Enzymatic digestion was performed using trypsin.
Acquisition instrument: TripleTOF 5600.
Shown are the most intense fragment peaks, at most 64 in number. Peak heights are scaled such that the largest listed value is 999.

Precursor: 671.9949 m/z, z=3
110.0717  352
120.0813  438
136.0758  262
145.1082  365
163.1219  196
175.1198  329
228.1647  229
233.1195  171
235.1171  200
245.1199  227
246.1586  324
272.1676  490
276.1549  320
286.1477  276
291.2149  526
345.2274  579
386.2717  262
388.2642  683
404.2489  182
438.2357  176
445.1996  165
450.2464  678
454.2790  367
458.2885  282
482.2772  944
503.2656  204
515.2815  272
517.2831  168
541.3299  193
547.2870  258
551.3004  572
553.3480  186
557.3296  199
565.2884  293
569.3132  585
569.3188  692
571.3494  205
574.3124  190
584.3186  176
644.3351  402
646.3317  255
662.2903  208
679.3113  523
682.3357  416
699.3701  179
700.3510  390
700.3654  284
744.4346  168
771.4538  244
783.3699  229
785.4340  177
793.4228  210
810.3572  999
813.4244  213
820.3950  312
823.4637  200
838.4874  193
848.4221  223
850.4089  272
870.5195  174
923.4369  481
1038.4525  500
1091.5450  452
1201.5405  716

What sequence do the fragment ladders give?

Precursor: m/z 671.9949; charge: 3+; neutral mass: 2012.963 Da.

Starting from water plus a proton (19.018), the y series reads from the C-terminus:
y1 175.1198: +156.1020 = R
y3 450.2464: +275.1266 = a gap that may be F + Q (this step gives no order)
y5 679.3113: +229.0649 = a gap that may be D + N (this step gives no order)
y6 810.3572: +131.0459 = M
y7 923.4369: +113.0797 = L/I
y8 1038.4525: +115.0156 = D
Final y -> MH+: 975.52 = residues left unassigned

b ladder from the N-terminus, baseline proton = 1.007:
b1 246.1586: +245.1513 = T with the terminal +144.10
b2 345.2274: +99.0688 = V
b3 482.2772: +137.0498 = H
b4 569.3188: +87.0416 = S
b5 700.3510: +131.0322 = M
b? 1091.5450: +391.1940 = residues left unassigned

The complement of y 1038.4525 lies 276.17 from b 700.3510: residues left unassigned

Partial sequence: [iTRAQ4plex]-TVHSM[276.17]DLM[229.0649][275.1266]R. Read L as L or I.

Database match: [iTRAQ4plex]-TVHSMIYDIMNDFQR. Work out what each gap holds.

IY accounts for the 276.17 gap (calc. 276.147).
ND accounts for the 229.0649 gap (calc. 229.070).
FQ accounts for the 275.1266 gap (calc. 275.127).
Calculated mass 2012.957 Da; observed 2012.963 Da.

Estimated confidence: almost certain, 99%
Peaks accounted for:
175.1198 y(1) +R
450.2464 y(3) +FQ
679.3113 y(5) +ND
810.3572 y(6) +M
923.4369 y(7) +I
1038.4525 y(8) +D
1201.5405 y(9) +Y
246.1586 b(1) +[iTRAQ4plex]-T
345.2274 b(2) +V
482.2772 b(3) +H
569.3188 b(4) +S
700.3510 b(5) +M
1091.5450 b(8) +IYD
286.1477 y(2)-NH3
662.2903 y(5)-NH3
551.3004 b(4)-H2O
276.1549 b(4)-H2O^2
682.3357 b(5)-H2O
110.0717 H immonium
120.0813 F immonium
136.0758 Y immonium
145.1082 intact tag